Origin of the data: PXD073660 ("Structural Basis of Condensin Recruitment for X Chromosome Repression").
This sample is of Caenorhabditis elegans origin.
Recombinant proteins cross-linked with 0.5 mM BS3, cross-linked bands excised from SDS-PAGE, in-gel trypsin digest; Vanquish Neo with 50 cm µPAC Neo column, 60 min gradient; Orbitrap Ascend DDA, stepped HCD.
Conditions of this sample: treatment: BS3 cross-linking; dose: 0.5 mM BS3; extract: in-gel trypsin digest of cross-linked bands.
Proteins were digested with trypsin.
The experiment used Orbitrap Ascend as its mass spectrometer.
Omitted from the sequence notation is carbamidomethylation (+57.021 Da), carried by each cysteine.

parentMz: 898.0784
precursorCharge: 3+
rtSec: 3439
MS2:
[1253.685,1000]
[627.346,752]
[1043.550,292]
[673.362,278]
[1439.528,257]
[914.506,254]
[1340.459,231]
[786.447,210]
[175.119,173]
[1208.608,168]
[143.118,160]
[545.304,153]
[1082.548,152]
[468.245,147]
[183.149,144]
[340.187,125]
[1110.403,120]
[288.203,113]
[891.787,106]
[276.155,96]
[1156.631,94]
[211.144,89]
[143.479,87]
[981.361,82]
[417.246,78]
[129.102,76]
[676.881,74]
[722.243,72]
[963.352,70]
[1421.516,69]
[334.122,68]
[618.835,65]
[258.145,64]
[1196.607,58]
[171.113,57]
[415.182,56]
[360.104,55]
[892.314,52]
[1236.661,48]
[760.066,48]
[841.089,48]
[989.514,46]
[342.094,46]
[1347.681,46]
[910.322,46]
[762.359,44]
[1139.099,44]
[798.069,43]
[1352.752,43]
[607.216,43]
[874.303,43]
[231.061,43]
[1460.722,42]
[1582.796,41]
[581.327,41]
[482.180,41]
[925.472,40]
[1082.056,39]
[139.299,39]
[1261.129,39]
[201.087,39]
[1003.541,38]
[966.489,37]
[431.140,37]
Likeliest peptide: M(+15.99)WSGEDSTAEDDVPLEQIQQEIR
P(correct): 90%
Explained intensity: 76%
Bonds covered: 17 of 22
From protein: Condensin complex subunit dpy-26 (dpy-26, G5EGE9)
Position in protein: 610-632
Observed mass: 2691.213 Da
Assignments: {"y1+ +R": 175.119, "y2+ +I": 288.203, "y3+ +E": 417.246, "y4+ +Q": 545.304, "y5+ +Q": 673.362, "y6+ +I": 786.447, "y7+ +Q": 914.506, "y8+ +E": 1043.550, "y9+ +L": 1156.631, "y10+ +P": 1253.685, "y10++": 627.346, "y11+ +V": 1352.752, "y11++": 676.881, "y13+ +DD": 1582.796, "b2+ +M(+15.99)W": 334.122, "b5+ +SGE": 607.216, "b6+ +D": 722.243, "b8+ +ST": 910.322, "b9+ +A": 981.361, "b10+ +E": 1110.403, "b12+ +DD": 1340.459, "b13+ +V": 1439.528, "y10-NH3+": 1236.661, "y10-NH3++": 618.835, "b8-H2O+": 892.314, "b9-H2O+": 963.352, "b13-H2O+": 1421.516, "internal PL-CO": 183.149, "internal AE": 201.087, "internal PL": 211.144, "internal DD": 231.061, "internal PLE": 340.187, "internal EDD-H2O": 342.094, "internal EDD": 360.104, "internal AEDD": 431.140, "internal PLEQ": 468.245, "internal PLEQI": 581.327}